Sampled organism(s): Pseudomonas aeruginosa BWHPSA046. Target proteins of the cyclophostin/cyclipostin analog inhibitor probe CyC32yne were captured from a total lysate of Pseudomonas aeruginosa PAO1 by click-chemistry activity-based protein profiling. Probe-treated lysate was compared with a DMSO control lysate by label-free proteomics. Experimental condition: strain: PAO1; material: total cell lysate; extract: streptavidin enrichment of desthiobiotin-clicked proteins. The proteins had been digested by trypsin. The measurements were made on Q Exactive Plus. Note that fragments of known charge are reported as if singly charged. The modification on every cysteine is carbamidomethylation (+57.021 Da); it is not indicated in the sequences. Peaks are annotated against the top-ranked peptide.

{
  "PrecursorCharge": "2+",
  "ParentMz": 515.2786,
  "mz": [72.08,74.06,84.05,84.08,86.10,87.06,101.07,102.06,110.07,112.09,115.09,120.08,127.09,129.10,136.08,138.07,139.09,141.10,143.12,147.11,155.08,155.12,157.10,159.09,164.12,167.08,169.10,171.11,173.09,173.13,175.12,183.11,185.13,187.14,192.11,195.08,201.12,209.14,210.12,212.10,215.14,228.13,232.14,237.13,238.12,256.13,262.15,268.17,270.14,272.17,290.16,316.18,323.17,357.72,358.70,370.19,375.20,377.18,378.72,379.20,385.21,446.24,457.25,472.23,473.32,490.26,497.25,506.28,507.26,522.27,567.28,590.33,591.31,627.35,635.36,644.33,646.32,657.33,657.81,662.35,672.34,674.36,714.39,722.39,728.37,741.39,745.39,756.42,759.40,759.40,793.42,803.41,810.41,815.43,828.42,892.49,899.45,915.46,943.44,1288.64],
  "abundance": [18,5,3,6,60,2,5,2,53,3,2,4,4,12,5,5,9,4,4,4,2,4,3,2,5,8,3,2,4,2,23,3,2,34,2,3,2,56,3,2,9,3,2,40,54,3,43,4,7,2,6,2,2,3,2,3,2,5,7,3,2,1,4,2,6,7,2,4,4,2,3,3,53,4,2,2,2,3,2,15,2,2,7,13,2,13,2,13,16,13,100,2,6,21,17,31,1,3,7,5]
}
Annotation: 175.12 y1 | 375.20 y3 | 522.27 y4 | 635.36 y5 | 722.39 y6 | 793.42 y7 | 892.49 y8 | 237.13 b2 | 290.16 b3-H2O | 209.14 a2 | 506.28 parent-H2O 2+ | 143.12 int. VA-CO | 171.11 int. VA | 173.13 int. SL-CO | 183.11 int. SL-H2O | 201.12 int. SL | 72.08 immonium V | 84.05 immonium E-H2O | 86.10 immonium L/I | 102.06 immonium E | 110.07 immonium H | 112.09 immonium R-NH3 | 120.08 immonium F
Candidate: HVASLFAER
Probability correct: 99%
Other candidates: n/a
Formula: C46H72N14O13 | Error: +2.2 ppm | Matched intensity: 44% | Precursor neutral mass: 1028.543 Da | Order not fixed by the main ion series: A7-E8